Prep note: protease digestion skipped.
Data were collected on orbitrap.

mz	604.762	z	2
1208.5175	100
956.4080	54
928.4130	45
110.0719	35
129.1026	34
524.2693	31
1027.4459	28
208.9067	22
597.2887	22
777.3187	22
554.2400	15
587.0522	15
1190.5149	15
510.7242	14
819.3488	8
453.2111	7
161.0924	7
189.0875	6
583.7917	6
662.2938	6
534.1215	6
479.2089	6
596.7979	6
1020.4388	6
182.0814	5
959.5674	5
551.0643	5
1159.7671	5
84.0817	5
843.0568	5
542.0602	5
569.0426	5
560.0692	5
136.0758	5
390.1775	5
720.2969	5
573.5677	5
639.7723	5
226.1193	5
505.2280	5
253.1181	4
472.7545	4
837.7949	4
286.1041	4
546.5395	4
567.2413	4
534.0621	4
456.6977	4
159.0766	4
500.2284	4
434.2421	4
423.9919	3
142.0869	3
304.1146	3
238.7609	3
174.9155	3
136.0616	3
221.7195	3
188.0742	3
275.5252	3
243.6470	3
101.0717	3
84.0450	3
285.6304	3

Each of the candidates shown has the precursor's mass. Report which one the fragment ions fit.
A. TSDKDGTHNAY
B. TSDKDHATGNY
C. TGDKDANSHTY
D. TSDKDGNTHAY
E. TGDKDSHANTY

D

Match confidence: 0.99
Peak assignments: 1208.5175 = prec; 956.4080 = b9; 928.4130 = a9; 110.0719 = immonium H; 1027.4459 = b10; 777.3187 = y7; 554.2400 = y10²⁺; 510.7242 = y9²⁺; 819.3488 = b8; 453.2111 = y8²⁺; 161.0924 = a2; 189.0875 = b2; 662.2938 = y6; 1020.4388 = y9; 182.0814 = y1; 84.0817 = immonium K-NH3; 136.0758 = immonium Y; 390.1775 = y3; 253.1181 = y2; 286.1041 = b3-H2O; 304.1146 = b3